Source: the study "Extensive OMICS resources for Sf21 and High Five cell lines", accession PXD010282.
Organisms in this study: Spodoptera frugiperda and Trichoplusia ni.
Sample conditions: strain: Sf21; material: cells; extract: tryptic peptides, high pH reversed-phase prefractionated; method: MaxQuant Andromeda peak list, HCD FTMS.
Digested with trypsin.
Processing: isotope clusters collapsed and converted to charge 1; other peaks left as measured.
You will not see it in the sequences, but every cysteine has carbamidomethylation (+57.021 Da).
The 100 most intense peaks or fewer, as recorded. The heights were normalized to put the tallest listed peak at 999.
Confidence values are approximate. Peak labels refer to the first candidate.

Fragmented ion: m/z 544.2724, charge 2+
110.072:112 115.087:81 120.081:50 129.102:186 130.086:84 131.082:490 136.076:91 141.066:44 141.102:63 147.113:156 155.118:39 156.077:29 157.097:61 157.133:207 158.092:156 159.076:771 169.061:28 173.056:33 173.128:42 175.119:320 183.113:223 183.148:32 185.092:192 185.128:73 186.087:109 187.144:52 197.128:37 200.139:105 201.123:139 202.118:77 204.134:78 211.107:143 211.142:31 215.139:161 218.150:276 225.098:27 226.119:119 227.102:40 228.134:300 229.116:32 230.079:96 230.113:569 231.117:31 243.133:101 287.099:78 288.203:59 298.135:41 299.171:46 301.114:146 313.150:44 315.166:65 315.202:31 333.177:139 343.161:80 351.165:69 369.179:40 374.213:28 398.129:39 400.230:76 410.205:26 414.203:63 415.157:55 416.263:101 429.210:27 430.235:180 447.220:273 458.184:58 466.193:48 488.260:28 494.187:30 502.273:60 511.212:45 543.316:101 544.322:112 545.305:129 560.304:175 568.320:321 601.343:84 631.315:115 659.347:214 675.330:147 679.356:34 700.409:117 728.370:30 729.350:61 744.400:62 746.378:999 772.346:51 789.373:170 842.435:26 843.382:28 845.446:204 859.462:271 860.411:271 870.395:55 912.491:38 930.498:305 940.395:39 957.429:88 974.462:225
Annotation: y(1)+ at 147.113 | y(2)+ at 218.150 | y(3)+ at 333.177 | y(4)+ at 447.220 | y(5)+ at 560.304 | y(6)+ at 675.330 | y(7)+ at 789.373 | y(8)+ at 860.411 | y(9)+ at 974.462 | b(2)+ at 228.134 | b(3)+ at 299.171 | b(8)+ at 870.395 | y(1)-H2O+ at 129.102 | y(1)-NH3+ at 130.086 | y(2)-NH3+ at 201.123 | y(3)-H2O+ at 315.166 | y(4)-H2O+ at 429.210 | y(7)-NH3+ at 772.346 | y(8)-NH3+ at 843.382 | y(9)-NH3+ at 957.429 | b(2)-NH3+ at 211.107 | b(5)-NH3+ at 511.212 | a(2)+ at 200.139 | int AND at 301.114 | int NDI at 343.161 | int NAND at 415.157 | int DIND at 458.184
Ranked matches:
#1 INANDINDAK | very strong
PTMs: none; Formula: C44H74N14O18; Calculated mass: 1086.5306 Da; Matched intensity: 28%; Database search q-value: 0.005; Precursor neutral mass: 1086.530 Da